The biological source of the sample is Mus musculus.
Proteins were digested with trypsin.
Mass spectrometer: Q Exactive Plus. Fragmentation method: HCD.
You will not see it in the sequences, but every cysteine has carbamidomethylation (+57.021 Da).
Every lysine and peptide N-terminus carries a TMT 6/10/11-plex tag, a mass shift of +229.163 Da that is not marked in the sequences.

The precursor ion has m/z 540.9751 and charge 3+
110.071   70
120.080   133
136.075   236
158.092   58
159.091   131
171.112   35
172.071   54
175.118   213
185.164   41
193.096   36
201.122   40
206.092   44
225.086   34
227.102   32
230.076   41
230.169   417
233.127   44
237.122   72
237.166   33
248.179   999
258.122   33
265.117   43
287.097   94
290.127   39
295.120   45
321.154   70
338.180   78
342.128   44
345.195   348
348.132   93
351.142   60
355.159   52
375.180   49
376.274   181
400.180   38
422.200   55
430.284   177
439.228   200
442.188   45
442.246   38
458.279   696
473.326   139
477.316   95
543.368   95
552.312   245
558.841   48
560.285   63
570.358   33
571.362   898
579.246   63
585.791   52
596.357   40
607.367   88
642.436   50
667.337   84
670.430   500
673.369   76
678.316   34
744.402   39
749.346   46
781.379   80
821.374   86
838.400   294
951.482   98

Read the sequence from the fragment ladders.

Converting the precursor at m/z 540.9751 (3+) to neutral mass gives 1619.903 Da.

Take water plus a proton (19.018) as the start and read the y series from the C-terminus:
y1 175.118: +156.100 = R
y2 338.180: +163.062 = Y
y3 439.228: +101.048 = T
y4 552.312: +113.084 = L/I
y5 667.337: +115.025 = D
y6 781.379: +114.042 = N
y7 838.400: +57.021 = G
y8 951.482: +113.082 = L/I
Gap between the last y ion and the whole peptide (MH+): 669.43 = residues not identified by this step

b series, N-terminal residue first, counted from a proton (1.007):
b1 345.195: +344.188 = D with the terminal +229.16
b2 458.279: +113.084 = L/I
b3 571.362: +113.083 = L/I
b4 670.430: +99.068 = V

This spectrum was matched to DIIVIGNDITYR, which has a computed mass of 1619.909 Da. Telling L from I takes more than these masses.

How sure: confident
Assignments: 571.362 is b3, 458.279 is b2, 670.430 is b4, 230.169 is whole tag, 345.195 is b1, 838.400 is y7, 552.312 is y4, 136.075 is immonium Y, 175.118 is y1, 439.228 is y3, 430.284 is a2, 951.482 is y8, 543.368 is a3, 287.097 is int(GND), 821.374 is y7-NH3, 667.337 is y5, 781.379 is y6, 338.180 is y2, 237.122 is int(TY-CO), 321.154 is y2-NH3, 158.092 is y1-NH3, 422.200 is y3-NH3, 172.071 is int(GN), 642.436 is a4, 265.117 is int(TY), 230.076 is int(ND), 400.180 is int(IGND), 171.112 is int(IG)